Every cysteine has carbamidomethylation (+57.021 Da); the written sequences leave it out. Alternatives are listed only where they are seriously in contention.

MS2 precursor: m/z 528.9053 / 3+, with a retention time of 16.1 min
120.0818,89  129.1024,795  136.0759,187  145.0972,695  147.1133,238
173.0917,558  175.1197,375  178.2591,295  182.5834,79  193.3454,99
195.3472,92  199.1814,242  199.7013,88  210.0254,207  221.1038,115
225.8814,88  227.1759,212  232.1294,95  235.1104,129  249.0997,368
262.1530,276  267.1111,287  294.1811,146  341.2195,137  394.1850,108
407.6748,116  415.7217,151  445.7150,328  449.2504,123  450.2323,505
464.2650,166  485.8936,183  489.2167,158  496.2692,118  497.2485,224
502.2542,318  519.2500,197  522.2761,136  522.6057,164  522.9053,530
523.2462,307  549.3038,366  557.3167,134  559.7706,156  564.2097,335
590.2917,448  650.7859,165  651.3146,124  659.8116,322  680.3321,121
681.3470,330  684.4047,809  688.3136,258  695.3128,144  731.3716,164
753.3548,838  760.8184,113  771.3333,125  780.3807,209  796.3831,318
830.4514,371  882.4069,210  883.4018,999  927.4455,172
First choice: EHEADLHYAQESR 0.99
Mods: none; Molecular formula: C66H97N21O25; Calculated monoisotopic mass: 1583.6964 Da; Error: -1.5 ppm; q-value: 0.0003; Source protein: Centrosomal protein of 72 kDa (Cep72, Q9D3R3); Residues: 220-232
Assignments: 136.0759 immonium Y; 175.1197 y1; 249.0997 b2-H2O; 262.1530 y2; 267.1111 b2; 407.6748 b7-H2O++; 445.7150 y7++; 485.8936 y12+++; 489.2167 b8-H2O++; 502.2542 y8++; 519.2500 y4; 522.9053 precursor-H2O+++; 559.7706 y9++; 564.2097 b5-H2O; 590.2917 y5; 659.8116 y11++; 695.3128 b6; 753.3548 y6

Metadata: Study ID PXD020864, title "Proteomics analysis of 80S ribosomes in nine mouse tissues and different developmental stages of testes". Species: Mus musculus. Sample conditions: material: testis; time: adult; extract: 80S ribosome (monosome) proteins. Digest: trypsin. Mass spectrometer: Orbitrap Fusion Lumos. Fragmentation method: HCD.